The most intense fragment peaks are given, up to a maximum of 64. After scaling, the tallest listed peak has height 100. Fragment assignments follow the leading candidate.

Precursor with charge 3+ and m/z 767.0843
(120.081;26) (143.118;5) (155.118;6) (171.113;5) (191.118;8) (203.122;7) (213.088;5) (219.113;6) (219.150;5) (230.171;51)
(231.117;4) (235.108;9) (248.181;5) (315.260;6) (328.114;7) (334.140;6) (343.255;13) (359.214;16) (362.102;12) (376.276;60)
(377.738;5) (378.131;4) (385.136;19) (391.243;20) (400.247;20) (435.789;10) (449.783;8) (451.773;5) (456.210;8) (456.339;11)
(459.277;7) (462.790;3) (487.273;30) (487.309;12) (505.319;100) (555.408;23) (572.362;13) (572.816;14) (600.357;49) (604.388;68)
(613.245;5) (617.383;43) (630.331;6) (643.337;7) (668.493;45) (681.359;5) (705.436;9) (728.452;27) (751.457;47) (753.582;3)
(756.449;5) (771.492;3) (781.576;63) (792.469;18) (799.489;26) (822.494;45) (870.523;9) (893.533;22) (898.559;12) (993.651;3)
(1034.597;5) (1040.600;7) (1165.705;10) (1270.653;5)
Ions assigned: 376.276 (y1 +K[TMT6plex]), 505.319 (y2 +E), 604.388 (y3 +V), 751.457 (y4 +F), 822.494 (y5 +A), 893.533 (y6 +A), 1040.600 (y7 +F), 1270.653 (y9 +DD), 728.452 (b4), 799.489 (b5 +A), 400.247 (b5++), 898.559 (b6 +V), 449.783 (b6++), 572.816 (b8++ +MD), 630.331 (b9++ +D), 487.309 (y2-H2O), 391.243 (b5-H2O++), 771.492 (a5), 143.118 (int AV-CO), 171.113 (int AV), 191.118 (int FA-CO), 203.122 (int VM-CO), 219.113 (int FA), 231.117 (int VM), 334.140 (int DFA), 362.102 (int MDD), 378.131 (int DDF), 120.081 (imm(F)), 230.171 (whole tag)
First choice: EQLK[TMT6plex]AVMDDFAAFVEK[TMT6plex]
Reliability: 99%
Other candidates: n/a
Modifications: a TMT 6/10/11-plex tag on K4 and a TMT 6/10/11-plex tag on K16; Elemental formula: C99[13C]8H169N21[15N]2O30S; Theoretical neutral mass: 2298.2336 Da; Intensity explained: 57%; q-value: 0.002; Species: Homo sapiens; Measured neutral mass: 2298.231 Da; Residues the ladder does not order: E1-K4

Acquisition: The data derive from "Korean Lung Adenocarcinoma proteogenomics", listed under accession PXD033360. Sample origin: Homo sapiens. Cleavage enzyme: trypsin. Peptides were fragmented with HCD and the spectra were recorded on Q Exactive.